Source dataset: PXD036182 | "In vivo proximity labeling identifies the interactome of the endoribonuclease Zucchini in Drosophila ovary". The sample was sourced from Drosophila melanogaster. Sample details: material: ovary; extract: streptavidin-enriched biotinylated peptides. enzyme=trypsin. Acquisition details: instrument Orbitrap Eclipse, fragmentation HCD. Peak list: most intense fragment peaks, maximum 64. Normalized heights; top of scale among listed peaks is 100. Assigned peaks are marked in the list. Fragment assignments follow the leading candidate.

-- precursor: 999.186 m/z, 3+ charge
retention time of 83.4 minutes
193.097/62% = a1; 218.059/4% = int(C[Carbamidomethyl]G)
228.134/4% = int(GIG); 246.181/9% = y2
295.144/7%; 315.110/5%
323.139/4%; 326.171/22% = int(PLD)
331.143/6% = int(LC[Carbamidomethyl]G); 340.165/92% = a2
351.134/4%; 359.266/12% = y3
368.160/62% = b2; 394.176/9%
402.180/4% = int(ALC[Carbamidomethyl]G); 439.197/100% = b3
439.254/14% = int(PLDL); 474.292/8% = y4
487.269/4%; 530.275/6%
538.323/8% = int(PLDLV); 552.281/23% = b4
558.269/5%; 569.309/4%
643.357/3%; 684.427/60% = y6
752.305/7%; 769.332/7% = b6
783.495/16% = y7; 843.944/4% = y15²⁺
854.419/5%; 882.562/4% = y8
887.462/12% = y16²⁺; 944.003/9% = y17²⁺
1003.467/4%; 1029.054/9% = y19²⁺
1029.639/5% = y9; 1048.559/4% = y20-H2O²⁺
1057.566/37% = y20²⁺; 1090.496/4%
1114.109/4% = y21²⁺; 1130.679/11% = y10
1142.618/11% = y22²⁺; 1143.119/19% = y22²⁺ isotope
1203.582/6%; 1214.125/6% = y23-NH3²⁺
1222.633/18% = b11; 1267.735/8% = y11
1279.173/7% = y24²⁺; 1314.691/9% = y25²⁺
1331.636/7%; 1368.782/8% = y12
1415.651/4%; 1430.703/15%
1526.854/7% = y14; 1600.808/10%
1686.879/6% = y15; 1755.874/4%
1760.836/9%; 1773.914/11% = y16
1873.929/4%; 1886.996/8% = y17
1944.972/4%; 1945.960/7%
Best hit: [Carbamidomethyl]-YFALC[Carbamidomethyl]GIGGILSC[Carbamidomethyl]GTTHTFVVPLDLVK - 0.70
Precursor neutral mass: 2994.536 Da